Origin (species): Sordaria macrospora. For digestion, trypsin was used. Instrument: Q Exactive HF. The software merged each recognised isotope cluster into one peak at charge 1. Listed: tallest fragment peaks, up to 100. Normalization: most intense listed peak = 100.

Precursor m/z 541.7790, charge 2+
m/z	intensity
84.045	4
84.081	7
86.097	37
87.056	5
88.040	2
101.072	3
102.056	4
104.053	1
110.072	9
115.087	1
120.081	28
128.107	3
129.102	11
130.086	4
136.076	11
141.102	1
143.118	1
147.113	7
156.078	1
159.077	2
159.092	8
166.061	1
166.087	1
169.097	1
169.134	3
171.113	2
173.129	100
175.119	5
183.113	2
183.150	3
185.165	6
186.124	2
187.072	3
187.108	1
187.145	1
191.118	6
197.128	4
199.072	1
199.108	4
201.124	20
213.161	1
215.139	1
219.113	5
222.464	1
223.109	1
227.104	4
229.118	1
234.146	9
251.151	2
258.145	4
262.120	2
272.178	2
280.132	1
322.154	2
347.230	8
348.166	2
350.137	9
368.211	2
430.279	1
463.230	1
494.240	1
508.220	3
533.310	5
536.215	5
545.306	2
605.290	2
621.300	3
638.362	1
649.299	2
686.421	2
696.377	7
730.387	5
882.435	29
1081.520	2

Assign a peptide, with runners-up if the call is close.
SLGEYWLSK (0.99)

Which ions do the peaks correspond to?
{"84.045": "immonium E-H2O", "84.081": "immonium K-NH3", "86.097": "immonium L/I", "102.056": "immonium E", "129.102": "y1-H2O", "130.086": "y1-NH3", "136.076": "immonium Y", "143.118": "int LG-CO", "147.113": "y1", "159.077": "int GE-CO", "159.092": "immonium W", "171.113": "int LG", "173.129": "a2", "183.113": "b2-H2O", "187.072": "int GE", "201.124": "b2", "234.146": "y2", "258.145": "b3", "347.230": "y3", "350.137": "int GEY", "533.310": "y4", "536.215": "int GEYW", "696.377": "y5", "882.435": "y7"}

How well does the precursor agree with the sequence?
Error -0.9 ppm vs. calculated m/z 541.7795.

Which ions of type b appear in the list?
b2 and b3.